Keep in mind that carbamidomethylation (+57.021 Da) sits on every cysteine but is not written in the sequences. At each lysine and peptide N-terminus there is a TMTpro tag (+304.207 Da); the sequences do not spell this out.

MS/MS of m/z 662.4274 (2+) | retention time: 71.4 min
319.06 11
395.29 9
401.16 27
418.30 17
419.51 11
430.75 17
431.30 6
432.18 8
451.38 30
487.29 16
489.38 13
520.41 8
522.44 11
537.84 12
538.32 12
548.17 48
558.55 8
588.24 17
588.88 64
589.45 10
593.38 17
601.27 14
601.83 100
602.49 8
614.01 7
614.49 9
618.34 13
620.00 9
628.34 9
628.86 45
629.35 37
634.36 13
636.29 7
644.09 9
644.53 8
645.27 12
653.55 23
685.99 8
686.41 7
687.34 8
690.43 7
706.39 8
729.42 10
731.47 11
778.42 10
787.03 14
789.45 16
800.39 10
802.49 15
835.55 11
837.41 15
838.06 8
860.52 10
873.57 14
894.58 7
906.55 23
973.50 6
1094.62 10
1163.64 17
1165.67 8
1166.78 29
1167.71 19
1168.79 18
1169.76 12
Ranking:
1. IAELAAK [90%]
2. LAELAAK [10%]
Modified residues: only the fixed ones
Elemental formula: C48[13C]14H108N10[15N]4O16
Backbone bonds with an ion: 6 of 6
Precursor neutral mass: 1322.840 Da
Peak identities for the first candidate: 418.30 -> b1+ | 451.38 -> y1+ | 489.38 -> b2+ | 522.44 -> y2+ | 593.38 -> y3+ | 618.34 -> b3+ | 653.55 -> p-H2O++ | 706.39 -> y4+ | 731.47 -> b4+ | 802.49 -> b5+ | 835.55 -> y5+ | 873.57 -> b6+ | 906.55 -> y6+

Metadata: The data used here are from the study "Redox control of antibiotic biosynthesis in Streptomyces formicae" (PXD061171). The material is from Streptomyces formicae. The sample: material: whole-cell biomass; medium: SFM agar; time: 5 days growth. The protein sample was treated with trypsin for digestion. The mass spectrometer used was Orbitrap Eclipse, with CID as the fragmentation method. Fragment tolerance: 0.5 m/z.